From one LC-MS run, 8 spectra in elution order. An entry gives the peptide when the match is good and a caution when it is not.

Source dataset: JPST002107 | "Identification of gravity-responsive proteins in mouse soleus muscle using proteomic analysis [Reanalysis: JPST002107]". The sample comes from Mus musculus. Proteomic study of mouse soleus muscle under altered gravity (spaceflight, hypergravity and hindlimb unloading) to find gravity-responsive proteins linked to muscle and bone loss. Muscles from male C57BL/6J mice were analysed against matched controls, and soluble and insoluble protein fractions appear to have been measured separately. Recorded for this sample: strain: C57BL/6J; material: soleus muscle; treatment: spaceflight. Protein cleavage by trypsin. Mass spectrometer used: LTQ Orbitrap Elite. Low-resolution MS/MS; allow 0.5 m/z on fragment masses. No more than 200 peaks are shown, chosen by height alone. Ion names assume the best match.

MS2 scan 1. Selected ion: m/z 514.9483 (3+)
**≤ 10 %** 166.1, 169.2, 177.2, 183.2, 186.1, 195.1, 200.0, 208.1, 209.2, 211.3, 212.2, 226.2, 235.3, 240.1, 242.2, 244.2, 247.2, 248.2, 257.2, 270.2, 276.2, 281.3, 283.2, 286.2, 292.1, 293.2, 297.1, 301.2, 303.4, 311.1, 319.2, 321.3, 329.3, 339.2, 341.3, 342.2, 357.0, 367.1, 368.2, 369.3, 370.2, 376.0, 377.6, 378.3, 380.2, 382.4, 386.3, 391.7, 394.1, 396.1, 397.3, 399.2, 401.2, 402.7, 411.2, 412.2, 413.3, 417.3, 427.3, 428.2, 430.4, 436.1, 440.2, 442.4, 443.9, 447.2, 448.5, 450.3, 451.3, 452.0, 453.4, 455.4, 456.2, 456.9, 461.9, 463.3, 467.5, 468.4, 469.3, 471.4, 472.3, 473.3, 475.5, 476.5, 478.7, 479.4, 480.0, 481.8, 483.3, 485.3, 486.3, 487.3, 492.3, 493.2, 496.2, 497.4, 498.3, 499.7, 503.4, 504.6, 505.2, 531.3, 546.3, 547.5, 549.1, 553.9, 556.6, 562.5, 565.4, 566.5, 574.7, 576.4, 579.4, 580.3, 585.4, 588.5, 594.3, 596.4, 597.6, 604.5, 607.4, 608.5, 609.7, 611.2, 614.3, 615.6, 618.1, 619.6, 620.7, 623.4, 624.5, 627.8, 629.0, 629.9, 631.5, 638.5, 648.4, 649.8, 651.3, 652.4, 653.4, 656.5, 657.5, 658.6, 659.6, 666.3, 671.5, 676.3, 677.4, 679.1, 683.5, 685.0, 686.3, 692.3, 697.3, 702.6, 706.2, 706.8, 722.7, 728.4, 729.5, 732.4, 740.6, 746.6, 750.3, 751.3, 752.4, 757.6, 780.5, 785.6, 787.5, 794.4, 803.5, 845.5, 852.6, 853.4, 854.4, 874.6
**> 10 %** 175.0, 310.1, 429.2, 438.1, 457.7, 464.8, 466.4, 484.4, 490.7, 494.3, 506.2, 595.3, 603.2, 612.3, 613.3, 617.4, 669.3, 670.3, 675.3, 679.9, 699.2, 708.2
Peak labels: 226.2 -> b2; 310.1 -> y2; 339.2 -> b3; 429.2 -> y3-H2O; 447.2 -> y3; 466.4 -> y7 2+; 490.7 -> b9-NH3 2+ or b9-H2O 2+; 497.4 -> b5; 498.3 -> b5 13C; 499.7 -> b9 2+; 546.3 -> y4; 603.2 -> y10 2+; 612.3 -> b6; 613.3 -> b6 13C; 617.4 -> b11 2+; 675.3 -> y5; 676.3 -> y5 13C; 708.2 -> y12 2+
Rank 1: KPISADAK[Carbamidomethyl]EVHYK
Reliability: weak
Competing matches: KPISAD[Carbamidomethyl]AKEVHYK [very weak]; KPISADAKE[Carbamidomethyl]VHYK [very weak]
These differ only in where the modification sits.
Neutral mass: 1541.823 Da

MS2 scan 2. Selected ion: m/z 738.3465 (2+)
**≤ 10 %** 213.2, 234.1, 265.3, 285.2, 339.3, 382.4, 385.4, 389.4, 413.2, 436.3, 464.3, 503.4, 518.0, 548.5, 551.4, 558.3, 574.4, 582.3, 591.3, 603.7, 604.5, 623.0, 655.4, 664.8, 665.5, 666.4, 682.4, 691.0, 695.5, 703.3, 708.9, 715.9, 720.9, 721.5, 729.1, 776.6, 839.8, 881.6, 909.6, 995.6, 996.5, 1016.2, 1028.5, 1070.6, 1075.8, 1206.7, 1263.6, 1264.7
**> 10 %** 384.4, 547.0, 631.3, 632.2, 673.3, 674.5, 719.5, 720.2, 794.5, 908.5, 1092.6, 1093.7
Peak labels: 213.2 -> b2; 384.4 -> b4; 385.4 -> b4 13C; 464.3 -> b5-NH3; 547.0 -> y9 2+; 551.4 -> b6-NH3; 665.5 -> y5; 666.4 -> y5 13C; 682.4 -> b7; 776.6 -> y6-H2O; 794.5 -> y6 or b8-NH3; 908.5 -> y7; 909.6 -> y7 13C; 995.6 -> y8; 996.5 -> y8 13C; 1092.6 -> y9; 1093.7 -> y9 13C; 1206.7 -> y10; 1263.6 -> y11; 1264.7 -> y11 13C
Rank 1: VLGNPSNEE[Carbamidomethyl]M[Oxidation]NAK
Reliability: very weak
Competing matches: VLGNPSNEEM[Oxidation]NAK[Carbamidomethyl] [very weak]; VLGNPSNE[Carbamidomethyl]EM[Oxidation]NAK [very weak]
These differ only in where the modification sits.
Neutral mass: 1474.678 Da

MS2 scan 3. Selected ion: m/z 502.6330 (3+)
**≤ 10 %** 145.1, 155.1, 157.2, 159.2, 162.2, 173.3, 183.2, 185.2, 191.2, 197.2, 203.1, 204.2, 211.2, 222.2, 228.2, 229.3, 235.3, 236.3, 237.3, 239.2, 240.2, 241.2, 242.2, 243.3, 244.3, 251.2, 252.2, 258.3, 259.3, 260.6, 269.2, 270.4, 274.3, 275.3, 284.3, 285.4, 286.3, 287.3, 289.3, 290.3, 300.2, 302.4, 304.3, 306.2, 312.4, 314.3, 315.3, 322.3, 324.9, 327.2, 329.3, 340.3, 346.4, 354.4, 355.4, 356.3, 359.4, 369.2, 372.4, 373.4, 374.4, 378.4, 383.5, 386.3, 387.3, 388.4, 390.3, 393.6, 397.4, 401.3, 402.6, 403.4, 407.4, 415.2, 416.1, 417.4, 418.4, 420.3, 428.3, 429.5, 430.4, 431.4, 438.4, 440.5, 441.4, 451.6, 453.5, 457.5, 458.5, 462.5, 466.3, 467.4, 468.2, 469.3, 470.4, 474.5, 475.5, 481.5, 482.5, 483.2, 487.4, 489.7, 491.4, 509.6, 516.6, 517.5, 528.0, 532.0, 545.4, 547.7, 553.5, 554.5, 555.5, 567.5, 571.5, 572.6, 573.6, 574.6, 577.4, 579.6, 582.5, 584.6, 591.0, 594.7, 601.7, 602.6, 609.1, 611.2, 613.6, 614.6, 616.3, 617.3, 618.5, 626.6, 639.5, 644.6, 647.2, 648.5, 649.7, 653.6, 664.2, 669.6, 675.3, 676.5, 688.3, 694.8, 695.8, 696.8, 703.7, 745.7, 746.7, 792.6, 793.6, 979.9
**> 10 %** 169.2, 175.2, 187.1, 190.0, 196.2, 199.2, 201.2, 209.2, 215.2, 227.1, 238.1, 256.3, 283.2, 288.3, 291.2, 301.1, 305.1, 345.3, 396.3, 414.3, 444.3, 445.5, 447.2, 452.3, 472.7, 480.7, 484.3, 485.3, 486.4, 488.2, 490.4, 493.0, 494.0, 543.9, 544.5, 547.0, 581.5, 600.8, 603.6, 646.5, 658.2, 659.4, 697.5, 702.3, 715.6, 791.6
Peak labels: 175.2 -> y1; 283.2 -> b2-H2O; 301.1 -> b2; 345.3 -> y3; 396.3 -> y7 2+; 414.3 -> b3; 444.3 -> y4; 490.4 -> y9 2+; 547.0 -> y10 2+; 581.5 -> y5 or b10 2+; 603.6 -> y11 2+; 697.5 -> b6-H2O; 715.6 -> b6; 791.6 -> y7; 792.6 -> y7 13C
Rank 1: [Carbamidomethyl]-DKLLSTPLHVAVR
Reliability: weak
Competing matches: DK[Carbamidomethyl]LLSTPLHVAVR [very weak]; D[Carbamidomethyl]KLLSTPLHVAVR [very weak]
These differ only in where the modification sits.
Neutral mass: 1504.877 Da

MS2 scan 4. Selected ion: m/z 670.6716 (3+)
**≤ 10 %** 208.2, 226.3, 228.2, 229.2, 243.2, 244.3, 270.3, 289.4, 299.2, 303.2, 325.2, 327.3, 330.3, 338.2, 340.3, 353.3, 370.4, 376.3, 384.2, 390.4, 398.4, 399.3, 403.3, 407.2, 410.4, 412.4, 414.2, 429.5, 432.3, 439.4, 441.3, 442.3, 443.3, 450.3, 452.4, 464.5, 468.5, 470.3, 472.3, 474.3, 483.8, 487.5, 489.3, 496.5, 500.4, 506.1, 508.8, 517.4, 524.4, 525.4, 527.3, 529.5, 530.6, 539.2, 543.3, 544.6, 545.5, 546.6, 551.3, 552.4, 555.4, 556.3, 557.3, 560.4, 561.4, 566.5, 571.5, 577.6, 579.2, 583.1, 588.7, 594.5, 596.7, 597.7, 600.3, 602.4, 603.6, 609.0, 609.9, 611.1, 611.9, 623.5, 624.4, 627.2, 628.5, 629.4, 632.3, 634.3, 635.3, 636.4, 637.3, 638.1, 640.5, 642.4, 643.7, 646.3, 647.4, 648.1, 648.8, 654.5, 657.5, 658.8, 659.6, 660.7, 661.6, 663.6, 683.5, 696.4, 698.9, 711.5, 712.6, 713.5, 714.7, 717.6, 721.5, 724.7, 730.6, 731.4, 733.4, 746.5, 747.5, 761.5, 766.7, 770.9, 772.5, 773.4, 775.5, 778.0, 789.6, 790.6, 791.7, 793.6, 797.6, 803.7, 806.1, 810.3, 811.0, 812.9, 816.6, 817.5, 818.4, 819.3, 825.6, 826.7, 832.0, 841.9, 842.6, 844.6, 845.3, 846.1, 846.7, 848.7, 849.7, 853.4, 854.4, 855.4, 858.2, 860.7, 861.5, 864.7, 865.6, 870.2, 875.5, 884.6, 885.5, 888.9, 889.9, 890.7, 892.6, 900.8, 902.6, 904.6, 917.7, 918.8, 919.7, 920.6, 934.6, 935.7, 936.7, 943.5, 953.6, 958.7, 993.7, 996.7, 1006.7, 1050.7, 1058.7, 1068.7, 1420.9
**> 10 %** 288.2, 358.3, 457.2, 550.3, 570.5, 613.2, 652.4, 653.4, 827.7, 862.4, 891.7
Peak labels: 288.2 -> y2; 303.2 -> b3; 403.3 -> y3; 550.3 -> y4; 551.3 -> y4 13C; 663.6 -> y5; 854.4 -> y13 2+; 862.4 -> b14 2+
Rank 1: SSKELE[Carbamidomethyl]DMNQKLFDLR
Reliability: moderate
Neutral mass: 2008.993 Da

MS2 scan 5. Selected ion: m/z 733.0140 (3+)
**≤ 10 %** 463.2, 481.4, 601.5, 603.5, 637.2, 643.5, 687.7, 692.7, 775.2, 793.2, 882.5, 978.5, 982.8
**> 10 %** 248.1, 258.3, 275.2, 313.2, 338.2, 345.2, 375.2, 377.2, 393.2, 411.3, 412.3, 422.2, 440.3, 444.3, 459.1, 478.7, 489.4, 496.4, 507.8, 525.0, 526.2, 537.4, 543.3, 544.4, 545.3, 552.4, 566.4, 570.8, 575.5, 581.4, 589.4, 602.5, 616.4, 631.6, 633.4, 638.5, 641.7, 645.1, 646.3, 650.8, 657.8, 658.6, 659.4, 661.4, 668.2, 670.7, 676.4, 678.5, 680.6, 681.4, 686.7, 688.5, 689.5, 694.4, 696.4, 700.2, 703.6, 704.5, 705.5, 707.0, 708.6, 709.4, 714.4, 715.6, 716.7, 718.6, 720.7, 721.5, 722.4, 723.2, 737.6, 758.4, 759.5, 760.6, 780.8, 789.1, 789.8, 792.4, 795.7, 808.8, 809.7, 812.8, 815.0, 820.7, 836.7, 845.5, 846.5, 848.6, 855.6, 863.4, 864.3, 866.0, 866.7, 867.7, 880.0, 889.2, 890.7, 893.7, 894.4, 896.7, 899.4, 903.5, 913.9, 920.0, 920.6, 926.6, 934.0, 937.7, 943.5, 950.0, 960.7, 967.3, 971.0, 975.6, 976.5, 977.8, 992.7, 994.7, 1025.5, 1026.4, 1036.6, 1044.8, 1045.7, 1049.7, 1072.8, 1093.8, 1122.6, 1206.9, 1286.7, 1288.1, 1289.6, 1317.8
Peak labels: -
Rank 1: unidentified
Neutral mass: 2196.020 Da

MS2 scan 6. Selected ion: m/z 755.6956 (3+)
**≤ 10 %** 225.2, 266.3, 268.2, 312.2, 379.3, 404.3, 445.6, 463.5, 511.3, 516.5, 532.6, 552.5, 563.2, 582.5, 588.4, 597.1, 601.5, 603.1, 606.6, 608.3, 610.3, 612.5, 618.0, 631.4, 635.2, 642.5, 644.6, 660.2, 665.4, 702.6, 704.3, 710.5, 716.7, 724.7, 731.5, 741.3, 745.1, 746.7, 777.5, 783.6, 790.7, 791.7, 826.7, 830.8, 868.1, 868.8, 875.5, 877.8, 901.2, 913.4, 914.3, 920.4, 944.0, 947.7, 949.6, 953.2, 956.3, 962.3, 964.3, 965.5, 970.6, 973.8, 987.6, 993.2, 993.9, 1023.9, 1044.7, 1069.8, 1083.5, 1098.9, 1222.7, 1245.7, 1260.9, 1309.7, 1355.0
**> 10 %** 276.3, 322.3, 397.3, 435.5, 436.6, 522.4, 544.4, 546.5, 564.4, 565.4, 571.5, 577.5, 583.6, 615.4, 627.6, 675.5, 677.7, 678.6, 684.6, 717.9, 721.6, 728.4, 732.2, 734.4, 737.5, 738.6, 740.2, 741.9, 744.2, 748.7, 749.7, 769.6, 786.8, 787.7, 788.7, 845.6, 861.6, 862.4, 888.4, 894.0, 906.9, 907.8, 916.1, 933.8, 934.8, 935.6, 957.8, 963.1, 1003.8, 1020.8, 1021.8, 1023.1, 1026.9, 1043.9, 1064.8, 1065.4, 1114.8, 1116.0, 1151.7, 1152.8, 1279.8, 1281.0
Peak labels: 225.2 -> b2; 322.3 -> y2; 379.3 -> b4-H2O; 397.3 -> b4; 435.5 -> y3; 436.6 -> y3 13C; 522.4 -> b11 2+; 544.4 -> b5; 564.4 -> y4; 565.4 -> y4 13C; 601.5 -> b6; 677.7 -> y5; 678.6 -> y5 13C; 740.2 -> y13 2+; 748.7 -> y6; 749.7 -> y6 13C; 787.7 -> b8; 788.7 -> b8 13C; 861.6 -> y16 2+; 916.1 -> b18 2+; 933.8 -> y7; 1020.8 -> y8; 1064.8 -> y20 2+; 1114.8 -> b12; 1151.7 -> y9; 1152.8 -> y9 13C; 1245.7 -> b13; 1279.8 -> y11
Rank 1: HSGDFGADAQGAMSK[Carbamidomethyl]ALELFR
Reliability: moderate
Neutral mass: 2264.065 Da

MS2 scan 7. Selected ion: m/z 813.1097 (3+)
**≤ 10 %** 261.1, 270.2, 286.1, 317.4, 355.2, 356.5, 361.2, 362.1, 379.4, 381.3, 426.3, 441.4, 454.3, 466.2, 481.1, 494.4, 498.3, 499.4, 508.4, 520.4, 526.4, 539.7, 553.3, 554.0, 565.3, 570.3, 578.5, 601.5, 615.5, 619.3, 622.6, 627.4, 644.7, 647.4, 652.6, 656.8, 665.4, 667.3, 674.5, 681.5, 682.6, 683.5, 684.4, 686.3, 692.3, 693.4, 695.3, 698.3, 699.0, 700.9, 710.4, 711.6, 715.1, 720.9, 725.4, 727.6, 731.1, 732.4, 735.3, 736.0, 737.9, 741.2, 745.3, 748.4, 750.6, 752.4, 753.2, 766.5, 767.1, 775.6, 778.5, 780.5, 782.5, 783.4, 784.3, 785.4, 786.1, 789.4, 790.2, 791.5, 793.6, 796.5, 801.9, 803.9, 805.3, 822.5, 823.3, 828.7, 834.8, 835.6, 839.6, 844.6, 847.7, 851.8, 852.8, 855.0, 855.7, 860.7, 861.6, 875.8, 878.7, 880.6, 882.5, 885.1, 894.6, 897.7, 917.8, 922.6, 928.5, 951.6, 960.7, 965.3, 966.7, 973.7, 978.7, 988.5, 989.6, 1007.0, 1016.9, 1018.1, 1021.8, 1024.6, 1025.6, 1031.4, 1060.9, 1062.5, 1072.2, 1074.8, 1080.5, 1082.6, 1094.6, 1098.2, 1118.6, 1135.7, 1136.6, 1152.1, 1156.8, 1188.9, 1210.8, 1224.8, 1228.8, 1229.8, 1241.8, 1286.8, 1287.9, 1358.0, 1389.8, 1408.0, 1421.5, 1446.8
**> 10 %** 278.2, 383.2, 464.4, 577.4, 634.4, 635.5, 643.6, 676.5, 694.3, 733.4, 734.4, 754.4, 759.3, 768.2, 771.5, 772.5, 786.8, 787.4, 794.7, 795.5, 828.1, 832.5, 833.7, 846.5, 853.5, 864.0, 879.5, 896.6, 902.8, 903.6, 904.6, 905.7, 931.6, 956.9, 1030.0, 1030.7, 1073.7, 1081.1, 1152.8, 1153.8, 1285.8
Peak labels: -
Rank 1: no peptide assigned
Neutral mass: 2436.307 Da

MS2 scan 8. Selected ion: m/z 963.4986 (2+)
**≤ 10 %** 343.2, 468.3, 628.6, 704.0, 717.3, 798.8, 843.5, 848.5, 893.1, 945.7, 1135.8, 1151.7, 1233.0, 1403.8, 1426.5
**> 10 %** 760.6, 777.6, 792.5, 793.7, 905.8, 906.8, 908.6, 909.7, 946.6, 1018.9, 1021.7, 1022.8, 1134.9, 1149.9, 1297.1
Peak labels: 468.3 -> y4; 760.6 -> b6-NH3; 777.6 -> b6; 792.5 -> y8; 793.7 -> y8 13C; 905.8 -> y9; 906.8 -> y9 13C; 908.6 -> b7; 909.7 -> b7 13C; 1018.9 -> y10; 1021.7 -> b8; 1022.8 -> b8 13C; 1134.9 -> b9; 1135.8 -> b9 13C; 1149.9 -> y11; 1297.1 -> y12
Rank 1: [Carbamidomethyl]-LAMQEFMILPVGASSFK
Reliability: very weak
Competing matches: LAM[Carbamidomethyl]QEFMILPVGASSFK [very weak]; LAMQE[Carbamidomethyl]FMILPVGASSFK [very weak]
These differ only in where the modification sits.
Neutral mass: 1924.983 Da